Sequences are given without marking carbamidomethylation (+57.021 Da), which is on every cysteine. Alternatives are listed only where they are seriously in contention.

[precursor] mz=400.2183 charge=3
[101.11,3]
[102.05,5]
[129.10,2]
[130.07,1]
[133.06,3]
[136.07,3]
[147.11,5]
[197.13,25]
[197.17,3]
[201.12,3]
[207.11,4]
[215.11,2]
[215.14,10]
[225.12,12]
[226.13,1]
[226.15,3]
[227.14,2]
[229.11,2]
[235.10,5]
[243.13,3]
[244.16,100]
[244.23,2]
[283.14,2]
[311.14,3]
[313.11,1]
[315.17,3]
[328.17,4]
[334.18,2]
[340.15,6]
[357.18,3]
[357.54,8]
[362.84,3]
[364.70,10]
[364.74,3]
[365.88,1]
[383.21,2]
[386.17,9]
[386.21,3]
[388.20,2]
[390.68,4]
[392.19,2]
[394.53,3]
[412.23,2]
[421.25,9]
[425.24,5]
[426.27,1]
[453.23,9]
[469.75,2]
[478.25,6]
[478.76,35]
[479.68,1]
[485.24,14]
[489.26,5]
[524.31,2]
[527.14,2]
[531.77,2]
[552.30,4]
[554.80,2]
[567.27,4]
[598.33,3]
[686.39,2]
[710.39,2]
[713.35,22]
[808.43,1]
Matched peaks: 147.11 (y1 +K), 244.16 (y2 +P), 315.17 (y5^2+ +NRD), 364.70 (y6^2+ +V), 421.25 (y7^2+ +L), 478.76 (y8^2+ +D), 243.13 (b2 +EI), 478.25 (b8^2+), 129.10 (y1-H2O), 226.15 (y2-H2O), 227.14 (y2-NH3), 710.39 (y6-H2O), 469.75 (y8-H2O^2+), 225.12 (b2-H2O), 340.15 (b3-H2O), 453.23 (b4-H2O), 552.30 (b5-H2O), 102.05 (a1), 215.14 (a2), 386.17 (int NRD), 485.24 (int VNRD)
Candidate: EIDLVNRDPK
Probability: 0.99
Molecular formula: C51H87N15O18; Theoretical neutral mass: 1197.6354 Da; Mass error: -1.9 ppm; Bond coverage: 6 of 9; Order not shown by the fragments: E1-I2, N6-D8

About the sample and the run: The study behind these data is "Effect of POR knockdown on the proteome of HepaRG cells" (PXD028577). The sample was sourced from Homo sapiens. Sample conditions: strain: HepaRG; material: differentiated HepaRG cells. The proteins underwent trypsin digestion. Acquired on 6550 iFunnel Q-TOF LC/MS.